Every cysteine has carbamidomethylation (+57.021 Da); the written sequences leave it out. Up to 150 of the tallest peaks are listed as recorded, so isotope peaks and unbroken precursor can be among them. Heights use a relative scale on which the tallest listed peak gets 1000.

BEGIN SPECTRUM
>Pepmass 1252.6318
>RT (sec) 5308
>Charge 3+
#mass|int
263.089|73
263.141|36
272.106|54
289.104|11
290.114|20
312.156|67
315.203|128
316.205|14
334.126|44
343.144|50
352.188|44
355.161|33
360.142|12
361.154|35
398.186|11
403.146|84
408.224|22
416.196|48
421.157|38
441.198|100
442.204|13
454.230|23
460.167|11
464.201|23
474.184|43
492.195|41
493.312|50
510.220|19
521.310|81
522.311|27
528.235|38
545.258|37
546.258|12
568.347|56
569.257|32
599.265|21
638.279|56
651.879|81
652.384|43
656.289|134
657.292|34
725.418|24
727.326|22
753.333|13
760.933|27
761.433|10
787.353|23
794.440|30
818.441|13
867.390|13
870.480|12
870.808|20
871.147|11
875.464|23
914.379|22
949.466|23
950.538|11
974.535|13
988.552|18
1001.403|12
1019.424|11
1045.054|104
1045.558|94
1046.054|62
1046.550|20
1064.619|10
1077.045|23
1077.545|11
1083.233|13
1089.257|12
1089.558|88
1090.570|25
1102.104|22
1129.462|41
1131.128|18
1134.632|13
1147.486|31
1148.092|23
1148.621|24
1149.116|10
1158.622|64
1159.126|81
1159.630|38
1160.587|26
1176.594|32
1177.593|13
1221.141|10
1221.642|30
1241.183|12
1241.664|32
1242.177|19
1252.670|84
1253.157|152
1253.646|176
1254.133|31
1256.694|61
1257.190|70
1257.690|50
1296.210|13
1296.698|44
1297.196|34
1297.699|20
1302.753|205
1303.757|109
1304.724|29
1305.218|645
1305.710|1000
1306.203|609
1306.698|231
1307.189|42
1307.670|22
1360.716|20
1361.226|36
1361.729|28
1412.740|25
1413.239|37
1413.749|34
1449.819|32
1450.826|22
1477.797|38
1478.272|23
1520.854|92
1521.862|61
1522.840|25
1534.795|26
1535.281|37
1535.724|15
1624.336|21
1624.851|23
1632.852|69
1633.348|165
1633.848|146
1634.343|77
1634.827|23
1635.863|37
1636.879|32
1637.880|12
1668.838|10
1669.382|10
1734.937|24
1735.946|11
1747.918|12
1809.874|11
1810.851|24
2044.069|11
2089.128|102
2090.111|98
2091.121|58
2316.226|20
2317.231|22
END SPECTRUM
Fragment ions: 315.20 y3 +PAK, 568.35 y6 +GPV, 794.44 y8 +PE, 950.54 y9 +R, 1302.75 y13, 651.88 y13^2+, 1449.82 y14 +F, 725.42 y14^2+, 1520.85 y15 +A, 760.93 y15^2+, 1635.86 y16 +D, 818.44 y16^2+, 1734.94 y17 +V, 2089.13 y20 +PQE, 1045.05 y20^2+, 2316.23 y23 +GGL, 1158.62 y23^2+, 1256.69 y25^2+ +PV, 1305.22 y26^2+ +P, 1412.74 y28^2+ +SQ, 1534.80 y30^2+ +DE, 1632.85 y32^2+ +PV, 263.09 b2 +MM, 334.13 b3 +A, 421.16 b4 +S, 492.20 b5 +A, 1019.42 b10, 1147.49 b11 +Q, 1296.21 y26-H2O^2+, 1296.70 y26-NH3^2+, 1360.72 y27-NH3^2+, 1624.34 y32-NH3^2+, 403.15 b4-H2O, 474.18 b5-H2O, 914.38 b9-H2O, 1001.40 b10-H2O, 1129.46 b11-H2O, 464.20 a5, 272.11 internal MAS-H2O, 290.11 internal MAS, 312.16 internal PVD, 355.16 internal PQE, 361.15 internal MASA, 408.22 internal PPVGG, 441.20 internal PVDE, 454.23 internal PQEV, 460.17 internal DESQ, 521.31 internal PPVGGL, 569.26 internal PQEVD, 656.29 internal PVDESQ, 316.21 y3 isotope, 442.20 internal PVDE isotope, 522.31 internal PPVGGL isotope, 652.38 y13^2+ isotope, 657.29 internal PVDESQ isotope, 761.43 y15^2+ isotope, 1045.56 y20^2+ isotope, 1046.05 y20^2+ 2nd isotope, 1046.55 y20^2+ 3rd isotope, 1159.13 y23^2+ isotope, 1159.63 y23^2+ 2nd isotope, 1257.19 y25^2+ isotope, 1257.69 y25^2+ 2nd isotope, 1297.20 y26-NH3^2+ isotope, 1297.70 y26-NH3^2+ 2nd isotope, 1303.76 y13 isotope, 1305.71 y26^2+ isotope, 1306.20 y26^2+ 2nd isotope, 1306.70 y26^2+ 3rd isotope, 1361.23 y27-NH3^2+ isotope, 1361.73 y27-NH3^2+ 2nd isotope, 1413.24 y28^2+ isotope, 1413.75 y28^2+ 2nd isotope, 1450.83 y14 isotope, 1521.86 y15 isotope, 1624.85 y32-NH3^2+ isotope, 1633.35 y32^2+ isotope, 1633.85 y32^2+ 2nd isotope, 1634.34 y32^2+ 3rd isotope, 1636.88 y16 isotope, 1637.88 y16 2nd isotope, 1735.95 y17 isotope, 2317.23 y23 isotope
Suggested sequence: MMASAPVDESQPPVGGLPQEVDAFPAALRPEGPVPAK
Est. probability: 0.99
Modified residues: none
Elemental formula: C166H263N43O52S2
Precursor mass error: +1.0 ppm
Backbone bonds with an ion: 20 of 36
Source protein: Sarcosine oxidase, beta subunit family protein (MXAN_3963, Q1D5D0)
Location: 82-118
Protein's organism: Myxococcus xanthus
Residues whose order the peaks leave open: P6-V7, D8-E9, P13-V14, G15-L17, P18-E20, P25-L28, P30-E31, G32-V34, P35-K37

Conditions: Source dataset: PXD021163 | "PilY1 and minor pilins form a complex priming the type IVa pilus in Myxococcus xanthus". This sample is of Myxococcus xanthus DK 1622 origin. The sample: strain: DK1622 derivative. Peptides were produced with trypsin as the protease. MS instrument: Q Exactive.